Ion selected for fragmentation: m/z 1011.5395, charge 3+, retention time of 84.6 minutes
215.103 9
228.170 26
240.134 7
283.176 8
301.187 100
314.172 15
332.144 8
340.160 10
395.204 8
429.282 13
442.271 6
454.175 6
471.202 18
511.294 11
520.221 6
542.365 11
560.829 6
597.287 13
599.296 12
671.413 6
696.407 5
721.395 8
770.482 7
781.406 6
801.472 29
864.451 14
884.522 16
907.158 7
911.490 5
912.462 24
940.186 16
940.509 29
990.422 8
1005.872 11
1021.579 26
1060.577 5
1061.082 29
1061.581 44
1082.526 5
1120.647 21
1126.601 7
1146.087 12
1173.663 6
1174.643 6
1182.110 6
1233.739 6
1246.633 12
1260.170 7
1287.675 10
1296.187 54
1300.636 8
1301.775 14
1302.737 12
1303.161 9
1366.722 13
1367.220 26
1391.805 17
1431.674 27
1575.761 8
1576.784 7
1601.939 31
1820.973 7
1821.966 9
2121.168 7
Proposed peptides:
#1 VDVKPGNAMPFSGMPIGTIVHNVELKPGK, probability 0.99
Mods: none
Formula: C136H222N36O38S2
Backbone bonds with an ion: 17 of 28
Source protein: Large ribosomal subunit protein uL2 (rplB, A1B030)
Location: 122-150
Measured neutral mass: 3031.597 Da
Labelled peaks: 215.103 b2, 228.170 internal-VK, 283.176 y3-H2O, 301.187 y3, 314.172 b3, 340.160 internal-PGNA, 429.282 y4, 442.271 b4, 471.202 internal-PGNAM, 511.294 y9^2, 520.221 internal-PFSGM, 542.365 y5, 560.829 y10^2, 671.413 y6, 696.407 y13^2, 770.482 y7, 801.472 y15^2, 884.522 y8, 907.158 y26^3, 912.462 b9, 1005.872 prec-NH3^3, 1021.579 y9, 1061.082 y20^2, 1061.581 y20^2 M+1, 1120.647 y10, 1126.601 y21^2, 1233.739 y11, 1287.675 y25-NH3^2, 1296.187 y25^2, 1300.636 b13, 1366.722 b26^2, 1367.220 b26^2 M+1, 1391.805 y13, 1431.674 b14, 1601.939 y15, 2121.168 y20

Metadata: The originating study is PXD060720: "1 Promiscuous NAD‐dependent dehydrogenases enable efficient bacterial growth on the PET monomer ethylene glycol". Sample species: Paracoccus denitrificans SD1. Conditions of this sample: material: cells. Proteins were digested with trypsin. Acquisition: HCD on Orbitrap Exploris 480.